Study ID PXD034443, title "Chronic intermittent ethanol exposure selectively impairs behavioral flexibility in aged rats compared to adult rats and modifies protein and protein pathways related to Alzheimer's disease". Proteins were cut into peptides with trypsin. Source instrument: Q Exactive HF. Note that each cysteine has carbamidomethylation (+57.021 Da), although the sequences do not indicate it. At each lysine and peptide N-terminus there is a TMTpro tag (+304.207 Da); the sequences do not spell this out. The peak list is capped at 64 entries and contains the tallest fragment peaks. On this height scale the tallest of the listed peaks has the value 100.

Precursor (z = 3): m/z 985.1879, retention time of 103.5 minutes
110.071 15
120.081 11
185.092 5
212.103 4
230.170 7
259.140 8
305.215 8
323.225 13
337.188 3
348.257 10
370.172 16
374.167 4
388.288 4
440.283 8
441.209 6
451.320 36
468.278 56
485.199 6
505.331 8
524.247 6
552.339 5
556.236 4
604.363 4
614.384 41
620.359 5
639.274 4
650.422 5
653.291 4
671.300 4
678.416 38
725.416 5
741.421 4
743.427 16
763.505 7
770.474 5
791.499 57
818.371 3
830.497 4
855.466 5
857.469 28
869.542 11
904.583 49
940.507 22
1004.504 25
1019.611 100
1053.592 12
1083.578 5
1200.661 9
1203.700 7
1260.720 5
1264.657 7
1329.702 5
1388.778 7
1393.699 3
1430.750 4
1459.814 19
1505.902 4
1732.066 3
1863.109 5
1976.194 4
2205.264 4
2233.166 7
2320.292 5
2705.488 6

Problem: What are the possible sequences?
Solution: YPLIIDPSGQATEFIM(+15.99)NEYK
How sure: very high

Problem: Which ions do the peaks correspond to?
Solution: 120.081 = imm F; 185.092 = internal-PS; 305.215 = whole tag; 370.172 = internal-PSGQ; 440.283 = a1; 441.209 = internal-PSGQA; 451.320 = y1; 468.278 = b1; 552.339 = internal-PLIID; 614.384 = y2; 650.422 = a3; 678.416 = b3; 725.416 = y3-H2O; 743.427 = y3; 763.505 = a4; 791.499 = b4; 857.469 = y4; 904.583 = b5; 940.507 = y5-CH4SO; 1004.504 = y5; 1019.611 = b6; 1053.592 = y6-CH4SO; 1200.661 = y7-CH4SO; 1203.700 = b8; 1260.720 = b9; 1264.657 = y7; 1329.702 = y8-CH4SO; 1388.778 = b10; 1393.699 = y8; 1430.750 = y9-CH4SO; 1459.814 = b11

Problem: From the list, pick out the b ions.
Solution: b1, b3, b4, b5, b6, b8, b9, b10 and b11.